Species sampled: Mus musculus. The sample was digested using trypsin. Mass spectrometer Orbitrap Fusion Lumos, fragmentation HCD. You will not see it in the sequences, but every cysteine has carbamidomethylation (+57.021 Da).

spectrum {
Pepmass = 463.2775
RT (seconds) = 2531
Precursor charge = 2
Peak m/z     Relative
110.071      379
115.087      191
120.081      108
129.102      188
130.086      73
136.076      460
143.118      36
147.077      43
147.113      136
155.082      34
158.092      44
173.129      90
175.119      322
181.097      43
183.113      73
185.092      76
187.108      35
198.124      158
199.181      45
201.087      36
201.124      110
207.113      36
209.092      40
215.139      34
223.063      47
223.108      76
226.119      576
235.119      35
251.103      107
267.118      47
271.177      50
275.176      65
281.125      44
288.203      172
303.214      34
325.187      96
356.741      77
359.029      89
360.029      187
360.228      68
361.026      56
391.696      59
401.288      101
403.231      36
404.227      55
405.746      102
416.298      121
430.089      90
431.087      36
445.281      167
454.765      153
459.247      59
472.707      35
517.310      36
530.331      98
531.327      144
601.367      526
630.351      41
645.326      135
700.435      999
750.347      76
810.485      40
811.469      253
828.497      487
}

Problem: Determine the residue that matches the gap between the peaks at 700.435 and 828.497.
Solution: The spacing of 128.062 matches glutamine (Q), whose residue mass is 128.059.

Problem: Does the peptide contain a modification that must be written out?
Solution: No.

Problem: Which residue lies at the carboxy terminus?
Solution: R, arginine.

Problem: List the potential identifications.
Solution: PQVAEIIR (confident)

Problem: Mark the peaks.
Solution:
* 158.092 = y1-NH3
* 175.119 = y1
* 198.124 = a2
* 201.087 = internal AE
* 209.092 = b2-NH3
* 226.119 = b2
* 271.177 = y2-NH3
* 288.203 = y2
* 325.187 = b3
* 401.288 = y3
* 405.746 = y7-H2O^2+
* 454.765 = parent-NH3^2+
* 530.331 = y4
* 601.367 = y5
* 700.435 = y6
* 810.485 = y7-H2O
* 811.469 = y7-NH3
* 828.497 = y7

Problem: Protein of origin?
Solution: Pumilio homolog 3 (Pum3, Q8BKS9), residues 228 to 235 (not unique: other genes encoding it, 1).

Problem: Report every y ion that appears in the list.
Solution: y1, y2, y3, y4, y5, y6 and y7.